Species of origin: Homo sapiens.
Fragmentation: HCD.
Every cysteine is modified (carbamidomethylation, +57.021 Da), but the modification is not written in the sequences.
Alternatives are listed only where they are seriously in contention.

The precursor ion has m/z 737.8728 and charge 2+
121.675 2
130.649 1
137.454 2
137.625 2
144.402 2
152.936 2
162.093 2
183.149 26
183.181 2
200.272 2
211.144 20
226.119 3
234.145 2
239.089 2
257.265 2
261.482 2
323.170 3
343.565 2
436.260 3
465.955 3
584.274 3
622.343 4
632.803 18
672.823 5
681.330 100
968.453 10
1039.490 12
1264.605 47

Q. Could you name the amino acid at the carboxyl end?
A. Lysine, i.e. K.

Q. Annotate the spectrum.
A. {"234.15": "y2", "622.34": "y6", "968.45": "y10", "1039.49": "y11", "584.27": "y12++", "1264.61": "y13", "632.80": "y13++", "681.33": "y14++", "211.14": "b2", "436.26": "b4", "672.82": "y14-NH3++", "183.15": "a2", "226.12": "int. PQ", "323.17": "int. PPQ"}

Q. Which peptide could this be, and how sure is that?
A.
1) LPPQAGSSDSLSTSK (99%)

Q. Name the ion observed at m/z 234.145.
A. m/z 234.145 represents y2, namely the last 2 residues (SK), charge 1+.

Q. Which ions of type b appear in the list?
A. b2 and b4.